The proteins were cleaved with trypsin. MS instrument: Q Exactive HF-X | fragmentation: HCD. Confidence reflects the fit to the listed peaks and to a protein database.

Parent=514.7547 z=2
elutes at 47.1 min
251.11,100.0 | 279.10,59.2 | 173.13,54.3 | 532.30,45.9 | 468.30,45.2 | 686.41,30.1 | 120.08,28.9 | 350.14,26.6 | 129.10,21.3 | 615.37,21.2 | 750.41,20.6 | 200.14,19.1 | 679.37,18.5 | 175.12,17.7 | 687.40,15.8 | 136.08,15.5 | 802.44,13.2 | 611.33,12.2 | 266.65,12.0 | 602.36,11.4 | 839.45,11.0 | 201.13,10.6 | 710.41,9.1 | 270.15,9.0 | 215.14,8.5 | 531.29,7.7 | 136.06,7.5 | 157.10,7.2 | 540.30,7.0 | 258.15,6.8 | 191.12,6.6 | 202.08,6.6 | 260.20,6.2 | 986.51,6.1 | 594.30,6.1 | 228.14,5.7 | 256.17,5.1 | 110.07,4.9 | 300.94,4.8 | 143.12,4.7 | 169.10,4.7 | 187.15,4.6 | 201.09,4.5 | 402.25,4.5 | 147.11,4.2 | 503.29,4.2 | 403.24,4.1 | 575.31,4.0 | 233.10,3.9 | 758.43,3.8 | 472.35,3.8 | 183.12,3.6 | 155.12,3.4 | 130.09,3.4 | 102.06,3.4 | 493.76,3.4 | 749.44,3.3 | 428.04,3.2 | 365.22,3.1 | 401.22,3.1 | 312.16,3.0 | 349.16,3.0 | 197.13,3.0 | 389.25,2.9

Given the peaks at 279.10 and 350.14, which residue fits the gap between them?
The separation is 71.04, consistent with alanine (A) at residue mass 71.04.

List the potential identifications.
DYAFPLM[Oxidation]R
How sure: 95%

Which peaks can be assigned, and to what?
{"251.11": "a2", "279.10": "b2", "532.30": "y4", "468.30": "y4-CH4SO", "686.41": "y6-CH4SO", "120.08": "imm. F", "350.14": "b3", "615.37": "y5-CH4SO", "750.41": "y6", "679.37": "y5", "175.12": "y1", "136.08": "imm. Y", "266.65": "y4++"}
Another precursor seems to contribute: SIGVSNFEVAHLDR/3 at m/z 515.27, with b2 201.13, b3 258.15, y4 540.30, y5 611.33, y6 710.41, y7 839.45, y8 986.51